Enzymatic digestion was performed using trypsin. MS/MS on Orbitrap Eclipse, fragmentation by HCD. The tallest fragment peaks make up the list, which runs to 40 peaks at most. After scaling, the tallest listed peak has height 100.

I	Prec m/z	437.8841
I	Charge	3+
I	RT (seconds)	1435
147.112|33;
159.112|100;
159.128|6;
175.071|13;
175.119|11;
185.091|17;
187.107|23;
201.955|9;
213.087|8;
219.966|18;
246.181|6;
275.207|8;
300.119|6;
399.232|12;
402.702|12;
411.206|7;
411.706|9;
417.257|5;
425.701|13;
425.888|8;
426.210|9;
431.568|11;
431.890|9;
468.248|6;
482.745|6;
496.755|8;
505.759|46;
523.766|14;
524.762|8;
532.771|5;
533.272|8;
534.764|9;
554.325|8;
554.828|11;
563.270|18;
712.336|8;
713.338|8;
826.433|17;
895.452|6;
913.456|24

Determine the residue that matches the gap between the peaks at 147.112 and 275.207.
It works out to 128.095, which fits lysine (K) (residue mass 128.095).

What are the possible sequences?
SVDPSGETTYKK (confident, 99%)

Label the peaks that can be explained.
y1 (147.11) | a2 (159.11) | int. PS (185.09) | b2 (187.11) | int. DP (213.09) | y2 (275.21) | int. DPS (300.12) | y9-H2O++ (496.76) | y9++ (505.76) | y10++ (563.27) | y7 (826.43) | y8-H2O (895.45) | y8 (913.46)

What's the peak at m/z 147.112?
m/z 147.112 is labelled y1, which refers to the last residue (K), charge 1+.

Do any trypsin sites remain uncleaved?
1, namely after K11.

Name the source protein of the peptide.
26S proteasome non-ATPase regulatory subunit 4 (H671_1g1430, A0A2Z6LPQ5), residues 53 to 64; it is shared, with other genes numbering 1.